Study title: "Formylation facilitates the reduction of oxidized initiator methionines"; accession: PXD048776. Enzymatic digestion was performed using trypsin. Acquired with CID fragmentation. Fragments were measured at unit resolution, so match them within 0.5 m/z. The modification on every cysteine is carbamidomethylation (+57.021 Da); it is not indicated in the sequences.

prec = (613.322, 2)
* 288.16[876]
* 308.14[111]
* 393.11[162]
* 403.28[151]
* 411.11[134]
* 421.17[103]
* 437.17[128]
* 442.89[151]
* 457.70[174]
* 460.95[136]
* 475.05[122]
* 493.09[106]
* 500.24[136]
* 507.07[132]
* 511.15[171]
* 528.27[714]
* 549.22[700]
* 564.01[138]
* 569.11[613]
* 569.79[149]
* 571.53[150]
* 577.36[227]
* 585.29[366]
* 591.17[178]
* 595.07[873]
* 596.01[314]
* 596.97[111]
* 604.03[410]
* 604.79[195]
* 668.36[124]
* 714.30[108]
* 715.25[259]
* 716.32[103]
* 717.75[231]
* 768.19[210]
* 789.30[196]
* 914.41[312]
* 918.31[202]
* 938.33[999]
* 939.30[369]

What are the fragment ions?
* 288.16 = y2
* 403.28 = y3
* 789.30 = y6
* 918.31 = y7
* 528.27 = y8 2+
* 564.01 = y9 2+
* 308.14 = b3
* 437.17 = b4
* 938.33 = b8
* 604.03 = precursor-H2O 2+
* 939.30 = b8 13C

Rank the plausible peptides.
{"VAHECILDIR": "99%"}